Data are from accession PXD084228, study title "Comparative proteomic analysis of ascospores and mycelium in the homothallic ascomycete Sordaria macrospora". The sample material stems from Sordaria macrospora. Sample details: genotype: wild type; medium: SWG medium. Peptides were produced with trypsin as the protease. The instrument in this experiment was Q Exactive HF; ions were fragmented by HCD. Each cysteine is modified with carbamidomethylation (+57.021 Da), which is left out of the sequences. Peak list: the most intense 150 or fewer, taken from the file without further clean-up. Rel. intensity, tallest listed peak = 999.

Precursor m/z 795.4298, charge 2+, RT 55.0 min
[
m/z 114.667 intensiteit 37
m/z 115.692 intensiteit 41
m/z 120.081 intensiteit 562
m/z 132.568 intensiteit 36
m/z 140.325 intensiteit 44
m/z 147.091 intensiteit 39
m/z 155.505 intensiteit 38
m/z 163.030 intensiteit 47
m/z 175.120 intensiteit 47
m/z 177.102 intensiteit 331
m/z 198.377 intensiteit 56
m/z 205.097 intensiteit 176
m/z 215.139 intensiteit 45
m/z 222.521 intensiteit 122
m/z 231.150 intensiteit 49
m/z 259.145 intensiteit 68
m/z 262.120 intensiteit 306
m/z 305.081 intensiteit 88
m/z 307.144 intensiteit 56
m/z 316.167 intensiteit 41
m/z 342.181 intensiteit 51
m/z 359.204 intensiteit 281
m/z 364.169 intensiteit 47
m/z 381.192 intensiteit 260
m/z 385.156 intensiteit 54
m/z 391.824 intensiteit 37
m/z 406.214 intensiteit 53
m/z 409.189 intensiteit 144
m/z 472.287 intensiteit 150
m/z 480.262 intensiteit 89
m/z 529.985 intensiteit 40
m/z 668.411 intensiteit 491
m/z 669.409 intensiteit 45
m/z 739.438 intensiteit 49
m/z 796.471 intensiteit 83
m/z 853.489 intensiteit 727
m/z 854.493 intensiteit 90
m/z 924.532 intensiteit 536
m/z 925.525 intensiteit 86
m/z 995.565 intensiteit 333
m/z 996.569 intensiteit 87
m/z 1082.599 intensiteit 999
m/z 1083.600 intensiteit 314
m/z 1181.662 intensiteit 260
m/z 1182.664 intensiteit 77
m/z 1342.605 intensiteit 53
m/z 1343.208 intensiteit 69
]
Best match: GFGFVSAAGGAPVLPSR
Confidence in the match: confident, 99%
Backbone bonds with an ion: 12 of 16; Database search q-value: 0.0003; From protein: NAD-dependent epimerase/dehydratase domain-containing protein (SMACR_06464, A0A8S8ZQG6); Position in protein: 162-178; Species: Sordaria macrospora; Precursor neutral mass: 1588.845 Da; Order taken from the database: G1-F2, P12-V13, P15-S16
Fragment matches:
120.081: imm F
175.120: y1
177.102: a2
205.097: b2
262.120: b3
342.181: y3-17
359.204: y3
381.192: a4
409.189: b4
472.287: y4
668.411: y6
669.409: y6+i
739.438: y7
853.489: y9
854.493: y9+i
924.532: y10
995.565: y11
996.569: y11+i
1082.599: y12
1083.600: y12+i
1181.662: y13
1182.664: y13+i